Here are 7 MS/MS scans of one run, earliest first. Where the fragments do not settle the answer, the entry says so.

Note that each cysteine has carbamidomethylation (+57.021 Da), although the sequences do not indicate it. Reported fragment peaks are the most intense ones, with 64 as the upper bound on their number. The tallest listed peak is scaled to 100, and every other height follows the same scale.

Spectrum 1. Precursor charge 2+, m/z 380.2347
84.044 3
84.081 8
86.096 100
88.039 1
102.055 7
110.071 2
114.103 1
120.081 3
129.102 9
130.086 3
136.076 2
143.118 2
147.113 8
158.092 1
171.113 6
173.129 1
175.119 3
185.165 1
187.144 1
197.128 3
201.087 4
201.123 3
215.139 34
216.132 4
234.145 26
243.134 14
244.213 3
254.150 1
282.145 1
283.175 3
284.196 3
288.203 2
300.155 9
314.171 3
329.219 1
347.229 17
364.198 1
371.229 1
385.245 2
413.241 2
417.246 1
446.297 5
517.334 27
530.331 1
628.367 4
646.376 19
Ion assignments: 84.04 immonium E-H2O, 84.08 immonium K-NH3, 86.10 immonium L/I, 102.06 immonium E, 129.10 y1-H2O, 130.09 y1-NH3, 143.12 int. AV-CO, 147.11 y1, 171.11 int. AV, 173.13 int. IS-CO, 201.09 int. EA, 201.12 int. IS, 215.14 a2, 216.13 y2-H2O, 234.15 y2, 243.13 b2, 282.15 int. EAV-H2O, 284.20 int. AVI, 300.16 int. EAV, 314.17 b3, 329.22 y3-H2O, 347.23 y3, 371.23 precursor-H2O++, 385.25 a4, 413.24 b4, 446.30 y4, 517.33 y5, 628.37 y6-H2O, 646.38 y6
Assignment: LEAVISK [more likely than not, 80%]; or LEAVLSK [less likely, 15%]
Measured neutral mass: 758.455 Da

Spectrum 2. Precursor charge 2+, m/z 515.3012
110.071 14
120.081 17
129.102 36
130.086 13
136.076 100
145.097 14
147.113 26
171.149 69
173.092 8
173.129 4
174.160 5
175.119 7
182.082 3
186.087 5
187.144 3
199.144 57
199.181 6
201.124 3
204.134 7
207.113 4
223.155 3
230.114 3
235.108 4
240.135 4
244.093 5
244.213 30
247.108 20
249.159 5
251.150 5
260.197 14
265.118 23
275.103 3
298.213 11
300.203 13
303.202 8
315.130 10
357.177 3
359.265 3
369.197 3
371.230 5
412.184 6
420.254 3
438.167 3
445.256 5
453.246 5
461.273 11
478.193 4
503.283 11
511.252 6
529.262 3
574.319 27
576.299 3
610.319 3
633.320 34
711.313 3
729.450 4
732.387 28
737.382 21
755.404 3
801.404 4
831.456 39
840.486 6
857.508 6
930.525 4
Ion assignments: 129.10 y1-H2O, 130.09 y1-NH3, 145.10 a2, 147.11 y1, 173.09 b2, 260.20 y2, 359.27 y3, 412.18 b4-H2O, 420.25 y7-H2O++, 729.45 y6, 840.49 y7-NH3, 857.51 y7
Assignment: TAQEQIVLK [highly likely, 90%]
Matched intensity: 17%
Measured neutral mass: 1028.588 Da

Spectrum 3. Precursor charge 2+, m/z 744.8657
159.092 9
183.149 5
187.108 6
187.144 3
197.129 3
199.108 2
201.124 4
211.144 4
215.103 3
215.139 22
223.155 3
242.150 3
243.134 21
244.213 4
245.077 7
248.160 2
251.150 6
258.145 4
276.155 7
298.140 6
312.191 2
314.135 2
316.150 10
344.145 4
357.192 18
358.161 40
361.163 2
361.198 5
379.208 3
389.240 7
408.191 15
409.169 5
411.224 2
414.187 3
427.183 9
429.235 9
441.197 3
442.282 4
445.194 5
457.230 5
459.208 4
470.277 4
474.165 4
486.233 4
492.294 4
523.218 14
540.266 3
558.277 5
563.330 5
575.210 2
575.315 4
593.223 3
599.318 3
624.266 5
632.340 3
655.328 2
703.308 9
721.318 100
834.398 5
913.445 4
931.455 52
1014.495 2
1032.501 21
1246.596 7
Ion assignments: 183.15 int. PI-CO, 187.11 int. DV-CO, 199.11 int. TP, 201.12 int. VT, 211.14 int. PI, 215.10 int. DV, 215.14 a2, 243.13 b2, 245.08 int. ED, 248.16 y2, 298.14 int. DVT-H2O, 312.19 int. TPI, 314.14 int. PTD, 316.15 int. DVT, 344.15 int. EDV, 358.16 b3, 361.16 y6++, 408.19 y3, 429.24 a4, 445.19 int. EDVT, 457.23 b4, 474.17 int. PTDC, 523.22 y4, 540.27 b5-H2O, 558.28 b5, 575.21 int. PTDCT, 624.27 y5, 655.33 b6, 703.31 y6-H2O, 721.32 y6, 834.40 y7, 913.45 y8-H2O, 931.46 y8, 1014.50 y9-H2O, 1032.50 y9, 1246.60 y11
Assignment: IEDVTPIPTDCTK [almost certain, 99%]
Matched intensity: 75%
Species: Entamoeba histolytica
Measured neutral mass: 1487.717 Da

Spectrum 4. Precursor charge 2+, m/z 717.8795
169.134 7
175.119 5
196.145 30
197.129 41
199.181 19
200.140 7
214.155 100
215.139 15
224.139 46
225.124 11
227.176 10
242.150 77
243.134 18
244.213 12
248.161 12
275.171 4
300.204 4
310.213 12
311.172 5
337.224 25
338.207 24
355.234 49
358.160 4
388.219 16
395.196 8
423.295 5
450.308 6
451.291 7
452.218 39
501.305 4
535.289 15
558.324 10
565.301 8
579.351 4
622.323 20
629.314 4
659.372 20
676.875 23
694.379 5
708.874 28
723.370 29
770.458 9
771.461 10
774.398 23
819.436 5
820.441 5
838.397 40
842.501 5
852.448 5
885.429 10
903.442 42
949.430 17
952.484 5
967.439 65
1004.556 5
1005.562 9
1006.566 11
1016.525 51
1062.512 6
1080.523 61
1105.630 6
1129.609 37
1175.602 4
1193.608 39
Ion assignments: 199.18 int. LI-CO, 214.16 a2, 215.14 int. IE-CO, 224.14 b2-H2O, 225.12 b2-NH3, 227.18 int. LI, 242.15 b2, 243.13 int. IE, 248.16 y2, 337.22 b3-H2O, 338.21 b3-NH3, 355.23 b3, 358.16 int. IED, 388.22 y4-CH4SO, 395.20 y3, 450.31 b4-H2O, 451.29 b4-NH3, 452.22 y4, 501.31 y5-CH4SO, 558.32 y6-CH4SO, 565.30 y5, 579.35 b5-H2O, 622.32 y6, 659.37 y7-CH4SO, 694.38 b6-H2O, 708.87 precursor-H2O++, 723.37 y7, 774.40 y8-CH4SO, 838.40 y8, 852.45 b8-H2O, 903.44 y9-CH4SO, 949.43 y9-H2O, 967.44 y9, 1016.53 y10-CH4SO, 1062.51 y10-H2O, 1080.52 y10, 1129.61 y11-CH4SO, 1175.60 y11-H2O, 1193.61 y11
Assignment: QLIIEDTGIGM(ox)TK [almost certain, 99%]
Matched intensity: 80%
Measured neutral mass: 1433.744 Da

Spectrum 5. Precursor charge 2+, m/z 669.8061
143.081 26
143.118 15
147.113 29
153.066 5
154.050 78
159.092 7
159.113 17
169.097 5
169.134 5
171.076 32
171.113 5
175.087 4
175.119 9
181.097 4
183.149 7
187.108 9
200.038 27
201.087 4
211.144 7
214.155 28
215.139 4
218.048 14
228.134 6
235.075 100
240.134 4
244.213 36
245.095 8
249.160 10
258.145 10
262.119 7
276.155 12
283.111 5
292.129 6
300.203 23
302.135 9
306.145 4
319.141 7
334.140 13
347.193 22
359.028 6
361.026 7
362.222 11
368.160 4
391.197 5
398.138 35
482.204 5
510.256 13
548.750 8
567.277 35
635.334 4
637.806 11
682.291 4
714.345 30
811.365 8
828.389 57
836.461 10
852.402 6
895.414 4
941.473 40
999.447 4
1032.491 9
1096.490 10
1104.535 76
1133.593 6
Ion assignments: 147.11 y1, 171.08 b2-CH4SO, 201.09 int. AE, 228.13 int. LN, 235.08 b2, 258.15 y2-H2O, 262.12 int. NF, 276.16 y2, 292.13 int. GYA, 319.14 int. NFG, 334.14 b3-CH4SO, 347.19 y3, 368.16 int. FGY, 391.20 int. YLN, 398.14 b3, 482.20 int. NFGY, 510.26 y4, 567.28 y5, 637.81 precursor-CH4SO++, 714.35 y6, 811.37 y7-NH3, 828.39 y7, 941.47 y8, 1104.54 y9
Assignment: SM(ox)YLNFGYAEK [almost certain, 99%]
Matched intensity: 55%
Species: Entamoeba histolytica
Measured neutral mass: 1337.598 Da

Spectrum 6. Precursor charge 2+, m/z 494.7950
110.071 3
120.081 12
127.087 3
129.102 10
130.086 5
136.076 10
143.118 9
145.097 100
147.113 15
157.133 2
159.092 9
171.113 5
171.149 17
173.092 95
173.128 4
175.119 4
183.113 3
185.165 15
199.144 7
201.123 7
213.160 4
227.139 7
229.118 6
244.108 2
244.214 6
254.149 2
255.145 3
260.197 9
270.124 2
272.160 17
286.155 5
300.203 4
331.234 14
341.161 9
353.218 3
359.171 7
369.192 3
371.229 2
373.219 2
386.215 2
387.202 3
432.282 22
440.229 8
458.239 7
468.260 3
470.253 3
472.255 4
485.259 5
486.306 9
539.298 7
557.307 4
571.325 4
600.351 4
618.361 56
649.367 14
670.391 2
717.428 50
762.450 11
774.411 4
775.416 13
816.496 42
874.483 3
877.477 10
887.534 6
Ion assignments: 129.10 y1-H2O, 130.09 y1-NH3, 143.12 int. AV-CO, 145.10 a2, 147.11 y1, 159.09 immonium W, 171.11 int. AV, 171.15 int. VV-CO, 173.09 b2, 199.14 int. VV, 254.15 b3-H2O, 260.20 y2, 272.16 b3, 286.16 int. VW, 331.23 y3, 341.16 int. WTA-H2O, 353.22 b4-H2O, 359.17 int. WTA, 369.19 int. VWT-H2O, 371.23 b4, 387.20 int. VWT, 432.28 y4, 458.24 int. VWTA, 472.26 int. WTAL, 539.30 b5-H2O, 557.31 b5, 600.35 y5-H2O, 618.36 y5, 717.43 y6, 816.50 y7, 887.53 y8
Assignment: TAVVWTALK [almost certain, 99%]
Matched intensity: 74%
Measured neutral mass: 987.575 Da
Probable second peptide in the scan: IDLYLTPR [z=2] - 175.12 y1, 229.12 b2, 373.22 y3, 486.31 y4, 649.37 y5, 762.45 y6, 877.48 y7

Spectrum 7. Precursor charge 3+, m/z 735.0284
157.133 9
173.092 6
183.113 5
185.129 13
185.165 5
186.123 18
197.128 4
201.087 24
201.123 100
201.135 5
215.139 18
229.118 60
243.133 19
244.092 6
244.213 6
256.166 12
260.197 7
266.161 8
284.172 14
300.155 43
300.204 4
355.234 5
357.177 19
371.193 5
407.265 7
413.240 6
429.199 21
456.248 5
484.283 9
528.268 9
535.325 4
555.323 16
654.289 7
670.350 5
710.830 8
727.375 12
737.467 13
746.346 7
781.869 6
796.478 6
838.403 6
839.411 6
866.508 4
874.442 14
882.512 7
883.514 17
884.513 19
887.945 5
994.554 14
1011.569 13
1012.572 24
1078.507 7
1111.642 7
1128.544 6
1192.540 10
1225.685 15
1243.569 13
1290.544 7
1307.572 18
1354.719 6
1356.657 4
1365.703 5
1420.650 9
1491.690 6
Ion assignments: 157.13 int. LA-CO, 173.09 int. AE-CO, 185.13 int. LA, 201.09 int. AE, 201.12 a2, 229.12 b2, 244.09 int. GDA, 256.17 int. LAA, 266.16 y2-H2O, 284.17 y2, 300.16 b3, 355.23 int. VLAA, 371.19 int. AAID, 413.24 int. LAEV, 429.20 b4, 484.28 y4, 528.27 b5, 555.32 y5, 654.29 y12++, 670.35 y6, 710.83 y13++, 727.38 y7, 746.35 y14++, 781.87 y15++, 838.40 y16++, 874.44 y8, 887.95 y17++, 1078.51 y10, 1128.54 y11-CH4SO, 1192.54 y11, 1243.57 y12-CH4SO, 1290.54 y12-NH3, 1307.57 y12, 1356.66 y13-CH4SO, 1420.65 y13, 1491.69 y14
Assignment: DLAEVLAAIDNGM(ox)FGDASIHK [almost certain, 99%]
Matched intensity: 64%
Measured neutral mass: 2202.063 Da

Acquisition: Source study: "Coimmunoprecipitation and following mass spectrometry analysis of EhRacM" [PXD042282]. The sample comes from Entamoeba histolytica HM-1:IMSS. Sample details: strain: HM-1:IMSS; material: trophozoites; genotype: HA-EhRacM overexpression; treatment: DSP crosslinking; medium: BIS medium; extract: anti-HA co-immunoprecipitation eluate. Protein digestion was performed with trypsin. Note that the instrument was Orbitrap Fusion Lumos.